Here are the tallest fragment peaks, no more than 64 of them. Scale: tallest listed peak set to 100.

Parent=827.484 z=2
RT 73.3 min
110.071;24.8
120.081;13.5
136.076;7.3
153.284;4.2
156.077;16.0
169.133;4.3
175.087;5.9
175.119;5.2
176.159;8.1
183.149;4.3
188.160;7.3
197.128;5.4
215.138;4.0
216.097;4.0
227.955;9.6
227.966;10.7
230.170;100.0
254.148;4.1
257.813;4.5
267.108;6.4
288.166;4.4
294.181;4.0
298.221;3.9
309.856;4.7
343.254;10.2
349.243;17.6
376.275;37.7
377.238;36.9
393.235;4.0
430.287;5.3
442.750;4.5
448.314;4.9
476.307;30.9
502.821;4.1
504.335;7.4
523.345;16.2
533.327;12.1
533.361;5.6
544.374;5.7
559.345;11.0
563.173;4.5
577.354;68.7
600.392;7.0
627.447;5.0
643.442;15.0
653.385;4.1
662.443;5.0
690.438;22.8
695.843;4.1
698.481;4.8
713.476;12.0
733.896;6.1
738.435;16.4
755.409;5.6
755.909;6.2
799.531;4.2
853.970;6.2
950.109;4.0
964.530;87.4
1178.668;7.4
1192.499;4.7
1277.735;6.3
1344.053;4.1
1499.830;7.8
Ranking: {"[+229.1629]-FVTIPESQFK[+229.1629]": "99%"}
Monoisotopic mass: 1652.9543 Da
Explained intensity: 62%
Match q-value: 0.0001
Protein match: Nucleoporin Nup188 (Nup188, A0A0B4K859)
Position in protein: 1119-1128
Species: Drosophila melanogaster
Residues whose order the peaks leave open: P5-E6, S7-Q8
Marked peaks:
120.08,imm F
197.13,TI-H2O internal
215.14,TI internal
216.10,SQ internal
230.17,tag ion
349.24,a1
376.28,y1
377.24,b1
448.31,a2
476.31,b2
523.35,y2
559.35,b3-H2O
577.35,b3
662.44,a4
690.44,b4
738.44,y4
964.53,y6
1178.67,y8
1277.74,y9

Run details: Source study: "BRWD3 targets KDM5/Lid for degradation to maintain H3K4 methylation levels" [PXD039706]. The sample was taken from Drosophila melanogaster. The sample: material: embryos; time: 18-24 h after egg laying; extract: anti-HA immunoprecipitation; mixed conditions: BRWD3-HA IP and Oregon-R control IP, 3 replicates each. Protein digestion was performed with trypsin. Setup: Orbitrap Fusion, HCD.